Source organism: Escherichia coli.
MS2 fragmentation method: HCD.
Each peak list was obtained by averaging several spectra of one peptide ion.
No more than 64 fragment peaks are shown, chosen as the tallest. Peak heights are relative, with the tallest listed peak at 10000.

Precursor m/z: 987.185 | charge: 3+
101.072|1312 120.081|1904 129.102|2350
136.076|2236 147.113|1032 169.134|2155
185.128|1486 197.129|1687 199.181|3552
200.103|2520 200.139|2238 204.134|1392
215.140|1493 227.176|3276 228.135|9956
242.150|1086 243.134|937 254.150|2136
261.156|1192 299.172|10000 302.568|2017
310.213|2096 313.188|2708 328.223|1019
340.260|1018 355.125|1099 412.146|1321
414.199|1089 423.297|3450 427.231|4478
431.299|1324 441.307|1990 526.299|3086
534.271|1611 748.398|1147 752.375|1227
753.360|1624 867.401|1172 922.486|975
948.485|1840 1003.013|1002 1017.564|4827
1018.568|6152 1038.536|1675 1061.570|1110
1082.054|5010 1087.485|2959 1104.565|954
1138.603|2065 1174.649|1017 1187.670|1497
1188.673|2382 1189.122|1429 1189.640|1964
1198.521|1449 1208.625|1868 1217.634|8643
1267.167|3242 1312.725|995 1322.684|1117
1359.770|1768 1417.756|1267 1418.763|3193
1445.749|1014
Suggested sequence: [+43.0058]-AIAQVGTISANSDETVGKLIAEAMDKVGK (99%)
Mods: carbamylation on the N-terminus; Molecular formula: C125H215N35O45S; Bonds covered: 17 of 28; Protein match: Chaperonin GroEL (groEL, P0A6F5); Residues: 143-171; Residues whose order the peaks leave open: A1-I2, N11-V16, G17-K18, A21-E22, A23-D25, K26-V27
Peak assignments: y_1 147.11, y_2 204.13, y_4 431.30, y_7 748.40, y_9 948.49, y_10 1061.57, y_11 1174.65, y_13 1359.77, y_19(2+) 1003.01, y_20(2+) 1038.54, y_21(2+) 1082.05, y_22(2+) 1138.60, y_23(2+) 1189.12, y_24(2+) 1217.63, y_25(2+) 1267.17, b_2 228.14, b_3 299.17, b_4 427.23, b_5 526.30, y_1-H2O 129.10, y_24-H2O(2+) 1208.63, y_26-NH3(2+) 1322.68, a_2 200.14, internal IA 185.13, internal TI-H2O 197.13, internal LI-CO 199.18, internal AQ 200.10, internal TI 215.14, internal LI 227.18, internal IAQ 313.19, imm. Q 101.07, y_23(2+) 13C 1189.64